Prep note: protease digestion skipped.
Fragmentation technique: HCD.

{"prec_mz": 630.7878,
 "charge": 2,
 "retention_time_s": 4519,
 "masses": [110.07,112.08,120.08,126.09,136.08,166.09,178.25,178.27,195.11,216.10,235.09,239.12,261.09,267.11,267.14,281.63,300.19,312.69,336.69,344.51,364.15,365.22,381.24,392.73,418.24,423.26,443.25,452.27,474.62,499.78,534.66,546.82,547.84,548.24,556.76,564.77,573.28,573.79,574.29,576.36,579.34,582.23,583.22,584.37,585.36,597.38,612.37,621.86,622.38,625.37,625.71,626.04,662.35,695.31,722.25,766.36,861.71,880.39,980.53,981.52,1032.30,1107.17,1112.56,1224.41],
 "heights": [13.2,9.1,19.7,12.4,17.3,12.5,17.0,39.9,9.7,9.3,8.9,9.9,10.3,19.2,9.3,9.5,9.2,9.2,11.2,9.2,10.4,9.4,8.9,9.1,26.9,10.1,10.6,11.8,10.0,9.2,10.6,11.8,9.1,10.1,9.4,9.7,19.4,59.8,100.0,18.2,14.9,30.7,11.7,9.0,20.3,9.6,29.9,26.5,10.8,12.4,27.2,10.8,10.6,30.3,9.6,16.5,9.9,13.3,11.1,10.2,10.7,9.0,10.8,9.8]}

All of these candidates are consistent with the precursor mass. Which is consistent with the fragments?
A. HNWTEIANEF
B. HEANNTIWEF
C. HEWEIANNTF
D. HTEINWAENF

Option C, HEWEIANNTF. Matching b and y ions: 2 for A, 3 for B, 8 for C and 3 for D.

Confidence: 0.99
Ions assigned: immonium H 110.07, immonium F 120.08, y1 166.09, a2 239.12, b2 267.11, y2 267.14, y3-NH3 364.15, b9++ 548.24, b4 582.23, b5 695.31, b6 766.36, b7 880.39